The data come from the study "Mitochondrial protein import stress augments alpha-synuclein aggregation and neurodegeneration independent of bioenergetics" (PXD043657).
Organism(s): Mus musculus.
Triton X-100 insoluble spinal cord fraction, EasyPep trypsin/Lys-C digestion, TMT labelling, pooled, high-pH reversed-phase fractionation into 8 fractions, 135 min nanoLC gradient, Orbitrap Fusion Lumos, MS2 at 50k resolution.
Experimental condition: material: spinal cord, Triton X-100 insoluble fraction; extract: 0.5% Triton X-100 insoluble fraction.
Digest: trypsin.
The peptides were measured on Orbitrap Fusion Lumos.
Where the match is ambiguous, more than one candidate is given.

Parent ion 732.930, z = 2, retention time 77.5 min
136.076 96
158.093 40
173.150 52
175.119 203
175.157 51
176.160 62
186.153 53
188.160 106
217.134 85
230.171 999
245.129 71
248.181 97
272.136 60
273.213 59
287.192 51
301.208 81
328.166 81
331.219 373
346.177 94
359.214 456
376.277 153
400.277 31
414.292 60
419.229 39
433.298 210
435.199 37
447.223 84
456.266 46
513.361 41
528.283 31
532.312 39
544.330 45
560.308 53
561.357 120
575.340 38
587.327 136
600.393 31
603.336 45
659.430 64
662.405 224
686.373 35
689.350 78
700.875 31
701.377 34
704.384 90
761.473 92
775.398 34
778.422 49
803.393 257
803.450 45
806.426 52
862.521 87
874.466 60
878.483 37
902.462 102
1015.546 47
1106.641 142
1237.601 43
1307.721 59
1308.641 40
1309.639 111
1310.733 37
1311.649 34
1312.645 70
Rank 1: (tmt)-EPFTVTQGK(tmt)
Estimated confidence: 99%
Modifications: a TMT 6/10/11-plex tag on the N-terminus and a TMT 6/10/11-plex tag on K9
Calculated mass: 1463.8390 Da
Matched intensity: 53%
Bond coverage: 8 of 8
From protein: Protein DEK (Dek, Q7TNV0)
Position in protein: 80-88
Taxon: Mus musculus
Neutral mass: 1463.845 Da
Order taken from the database: none
Fragment assignments:
136.076 96 unassigned
158.093 40 unassigned
173.150 52 unassigned
175.119 203 unassigned
175.157 51 unassigned
176.160 62 unassigned
186.153 53 unassigned
188.160 106 unassigned
217.134 85 unassigned
230.171 999 whole tag
245.129 71 unassigned
248.181 97 unassigned
272.136 60 unassigned
273.213 59 unassigned
287.192 51 unassigned
301.208 81 unassigned
328.166 81 PFT-H2O internal
331.219 373 a1+
346.177 94 PFT internal
359.214 456 b1+
376.277 153 y1+
400.277 31 unassigned
414.292 60 unassigned
419.229 39 unassigned
433.298 210 y2+
435.199 37 unassigned
447.223 84 unassigned
456.266 46 b2+
513.361 41 unassigned
528.283 31 unassigned
532.312 39 unassigned
544.330 45 y3-NH3+
560.308 53 unassigned
561.357 120 y3+
575.340 38 a3+
587.327 136 unassigned
600.393 31 unassigned
603.336 45 b3+
659.430 64 unassigned
662.405 224 y4+
686.373 35 b4-H2O+
689.350 78 unassigned
700.875 31 unassigned
701.377 34 unassigned
704.384 90 b4+
761.473 92 y5+
775.398 34 unassigned
778.422 49 unassigned
803.393 257 unassigned
803.450 45 b5+
806.426 52 unassigned
862.521 87 y6+
874.466 60 unassigned
878.483 37 unassigned
902.462 102 unassigned
1015.546 47 unassigned
1106.641 142 y8+
1237.601 43 unassigned
1307.721 59 unassigned
1308.641 40 unassigned
1309.639 111 unassigned
1310.733 37 unassigned
1311.649 34 unassigned
1312.645 70 unassigned
Apparently also in the isolation window: (tmt)-GC(cam)IENVIYNR, charge 2, m/z 733.89; its peaks: 175.119 -> y1+; 447.223 -> b2+; 560.308 -> b3+; 689.350 -> b4+; 778.422 -> y6+; 803.393 -> b5+; 902.462 -> b6+; 1015.546 -> b7+